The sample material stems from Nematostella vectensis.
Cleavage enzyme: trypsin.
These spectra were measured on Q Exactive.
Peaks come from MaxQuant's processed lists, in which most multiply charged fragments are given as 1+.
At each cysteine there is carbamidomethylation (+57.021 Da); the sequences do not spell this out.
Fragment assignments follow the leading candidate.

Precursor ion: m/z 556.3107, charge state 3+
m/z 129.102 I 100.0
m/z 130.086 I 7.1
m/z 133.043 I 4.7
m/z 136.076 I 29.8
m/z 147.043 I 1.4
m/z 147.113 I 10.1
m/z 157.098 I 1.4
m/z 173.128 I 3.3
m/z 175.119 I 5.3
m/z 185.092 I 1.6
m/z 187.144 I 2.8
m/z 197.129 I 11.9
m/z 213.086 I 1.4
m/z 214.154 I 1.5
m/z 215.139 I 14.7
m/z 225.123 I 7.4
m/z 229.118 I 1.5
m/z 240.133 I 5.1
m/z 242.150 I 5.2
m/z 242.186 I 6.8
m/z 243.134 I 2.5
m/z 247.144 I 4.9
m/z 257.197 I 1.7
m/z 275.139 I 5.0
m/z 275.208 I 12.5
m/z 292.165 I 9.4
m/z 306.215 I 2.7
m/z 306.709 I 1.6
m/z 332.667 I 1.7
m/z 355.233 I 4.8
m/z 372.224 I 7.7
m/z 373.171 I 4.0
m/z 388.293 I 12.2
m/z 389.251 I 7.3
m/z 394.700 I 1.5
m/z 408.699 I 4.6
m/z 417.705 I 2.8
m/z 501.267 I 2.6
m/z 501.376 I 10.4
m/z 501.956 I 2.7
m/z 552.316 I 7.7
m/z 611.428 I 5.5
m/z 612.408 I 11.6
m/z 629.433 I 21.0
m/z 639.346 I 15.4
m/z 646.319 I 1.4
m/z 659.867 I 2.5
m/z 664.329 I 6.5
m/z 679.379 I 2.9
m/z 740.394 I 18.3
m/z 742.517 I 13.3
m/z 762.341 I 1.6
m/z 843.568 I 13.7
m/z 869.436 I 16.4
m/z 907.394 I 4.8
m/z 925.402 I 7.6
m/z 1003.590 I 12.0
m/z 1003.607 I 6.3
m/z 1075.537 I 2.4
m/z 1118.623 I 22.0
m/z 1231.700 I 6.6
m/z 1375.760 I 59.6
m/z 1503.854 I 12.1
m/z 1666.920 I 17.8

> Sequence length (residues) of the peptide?
The peptide is 14 residues long.

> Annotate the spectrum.
m/z 129.102: y1-H2O
m/z 130.086: y1-NH3
m/z 133.043: imm. C(cam)
m/z 136.076: imm. Y
m/z 147.113: y1
m/z 187.144: internal-TI-CO
m/z 197.129: internal-TI-H2O
m/z 214.154: internal-IQ-CO
m/z 215.139: internal-TI
m/z 229.118: internal-ID
m/z 242.150: internal-IQ
m/z 242.186: internal-LK
m/z 257.197: y2-H2O
m/z 275.139: b2-NH3
m/z 275.208: y2
m/z 292.165: b2
m/z 306.709: y5-NH3^2
m/z 332.667: b6^2
m/z 355.233: internal-IQI
m/z 373.171: internal-GSID
m/z 388.293: y3
m/z 501.376: y4
m/z 501.956: y13^3
m/z 612.408: y5-NH3
m/z 629.433: y5
m/z 646.319: b6-H2O
m/z 659.867: y11^2
m/z 664.329: b6
m/z 679.379: y12-H2O^2
m/z 742.517: y6
m/z 843.568: y7
m/z 907.394: b8-H2O
m/z 925.402: b8
m/z 1003.590: y8
m/z 1118.623: y9
m/z 1231.700: y10
m/z 1375.760: y12
m/z 1503.854: y13
m/z 1666.920: prec

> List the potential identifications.
YKGSIDCTIQILKK
Probability: 99%